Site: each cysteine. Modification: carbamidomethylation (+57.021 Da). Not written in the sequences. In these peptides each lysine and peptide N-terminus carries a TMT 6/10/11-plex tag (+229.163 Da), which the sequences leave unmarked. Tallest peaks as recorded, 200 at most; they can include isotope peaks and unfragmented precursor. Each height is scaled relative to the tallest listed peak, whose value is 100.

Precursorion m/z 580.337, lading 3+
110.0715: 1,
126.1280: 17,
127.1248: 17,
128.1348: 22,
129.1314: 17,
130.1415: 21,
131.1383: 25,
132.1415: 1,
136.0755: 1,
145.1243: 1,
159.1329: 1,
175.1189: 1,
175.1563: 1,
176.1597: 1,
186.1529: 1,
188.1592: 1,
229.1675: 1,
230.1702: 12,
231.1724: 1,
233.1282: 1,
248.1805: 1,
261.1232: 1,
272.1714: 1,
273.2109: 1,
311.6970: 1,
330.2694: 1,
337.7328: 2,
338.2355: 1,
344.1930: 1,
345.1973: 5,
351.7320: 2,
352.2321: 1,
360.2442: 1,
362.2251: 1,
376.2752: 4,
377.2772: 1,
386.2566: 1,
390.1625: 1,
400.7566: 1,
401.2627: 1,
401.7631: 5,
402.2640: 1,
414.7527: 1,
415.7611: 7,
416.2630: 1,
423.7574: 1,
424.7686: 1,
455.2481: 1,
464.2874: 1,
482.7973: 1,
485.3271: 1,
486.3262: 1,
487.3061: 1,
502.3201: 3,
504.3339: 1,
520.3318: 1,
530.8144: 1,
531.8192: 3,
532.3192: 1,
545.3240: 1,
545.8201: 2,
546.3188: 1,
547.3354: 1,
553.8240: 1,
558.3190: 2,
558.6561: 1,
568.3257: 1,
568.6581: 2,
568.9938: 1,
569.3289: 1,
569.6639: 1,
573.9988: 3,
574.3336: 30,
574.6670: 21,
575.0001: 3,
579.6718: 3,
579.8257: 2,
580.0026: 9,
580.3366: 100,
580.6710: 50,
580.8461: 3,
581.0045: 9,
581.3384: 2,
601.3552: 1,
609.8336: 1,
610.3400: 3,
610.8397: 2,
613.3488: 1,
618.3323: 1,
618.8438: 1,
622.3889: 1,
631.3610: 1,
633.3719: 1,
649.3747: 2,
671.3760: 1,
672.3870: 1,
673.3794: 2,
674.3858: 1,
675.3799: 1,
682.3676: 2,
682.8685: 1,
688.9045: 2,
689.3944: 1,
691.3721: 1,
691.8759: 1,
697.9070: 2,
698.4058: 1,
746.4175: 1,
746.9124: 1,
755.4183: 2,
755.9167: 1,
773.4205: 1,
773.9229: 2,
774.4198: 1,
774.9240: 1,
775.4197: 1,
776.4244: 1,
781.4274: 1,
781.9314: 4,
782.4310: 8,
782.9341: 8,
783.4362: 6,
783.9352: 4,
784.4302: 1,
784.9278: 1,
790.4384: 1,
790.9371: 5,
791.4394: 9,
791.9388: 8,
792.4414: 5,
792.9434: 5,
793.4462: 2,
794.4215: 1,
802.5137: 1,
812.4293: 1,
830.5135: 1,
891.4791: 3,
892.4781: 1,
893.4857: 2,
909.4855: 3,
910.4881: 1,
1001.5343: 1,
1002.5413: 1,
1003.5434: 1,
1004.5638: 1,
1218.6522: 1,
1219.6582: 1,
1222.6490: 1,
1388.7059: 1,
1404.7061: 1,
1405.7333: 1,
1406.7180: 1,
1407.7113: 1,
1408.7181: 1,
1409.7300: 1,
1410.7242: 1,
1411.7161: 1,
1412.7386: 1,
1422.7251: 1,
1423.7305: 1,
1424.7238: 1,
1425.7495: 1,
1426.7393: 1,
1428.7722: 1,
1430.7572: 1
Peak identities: no ion series assigned
Proposed peptide: unassigned
Neutral mass: 1737.989 Da

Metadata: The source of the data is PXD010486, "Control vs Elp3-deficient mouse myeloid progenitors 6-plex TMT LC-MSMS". Material from Mus musculus was analysed. Sample details: material: bone marrow myeloid progenitor cells (Lineage- Sca1- Kit+); genotypes mixed: control (Elp3 floxed) and Elp3-deficient (Elp3 floxed vav-iCre), 3 each. Peptides were produced with trypsin as the protease. Acquired on Q Exactive.